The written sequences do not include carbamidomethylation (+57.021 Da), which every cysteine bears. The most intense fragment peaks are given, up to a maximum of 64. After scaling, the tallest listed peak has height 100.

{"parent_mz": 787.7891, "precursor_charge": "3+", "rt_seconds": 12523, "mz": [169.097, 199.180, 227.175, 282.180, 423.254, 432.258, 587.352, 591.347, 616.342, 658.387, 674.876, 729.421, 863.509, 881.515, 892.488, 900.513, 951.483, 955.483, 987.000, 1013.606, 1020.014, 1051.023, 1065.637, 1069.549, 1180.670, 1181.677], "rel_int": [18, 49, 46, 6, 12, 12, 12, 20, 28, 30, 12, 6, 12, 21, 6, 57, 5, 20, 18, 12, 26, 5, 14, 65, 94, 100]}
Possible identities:
  RPLVVAGTSLADPALIEAAANIAK (probable)
Chemical formula: C105H181N29O32; Calculated monoisotopic mass: 2360.3427 Da; Precursor mass error: +1.2 ppm; Explained intensity: 73%; Cleavages seen: 7 of 23; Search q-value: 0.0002; Protein match: NADH-quinone oxidoreductase subunit G (nuoG, Q88FH2); Residues whose order the peaks leave open: R1-S9, L10-A11, P13-A14, I16-E17, A19-K24
Fragment assignments: y6 (587.352), y7 (658.387), y9 (900.513), y10 (1013.606), y12 (1181.677), y12^2 (591.347), b9 (881.515), b11 (1065.637), b12 (1180.670), b14^2 (674.876), b9-H2O (863.509), b9-H2O^2 (432.258), internal-PA (169.097), internal-LI-CO (199.180), internal-LI (227.175), internal-PAL (282.180)

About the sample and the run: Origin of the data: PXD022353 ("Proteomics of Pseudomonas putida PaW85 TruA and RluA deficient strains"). The origin of the sample is Pseudomonas putida KT2440. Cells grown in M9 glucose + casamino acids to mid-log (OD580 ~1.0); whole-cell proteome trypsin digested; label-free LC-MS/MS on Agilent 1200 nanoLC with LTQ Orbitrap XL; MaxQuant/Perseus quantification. Experimental condition: strain: PaW85 (KT2440 isogenic); material: whole cells; genotype: wild type; medium: M9 glucose + casamino acids; time: mid-log phase. Digest: trypsin. Data acquired on LTQ Orbitrap XL.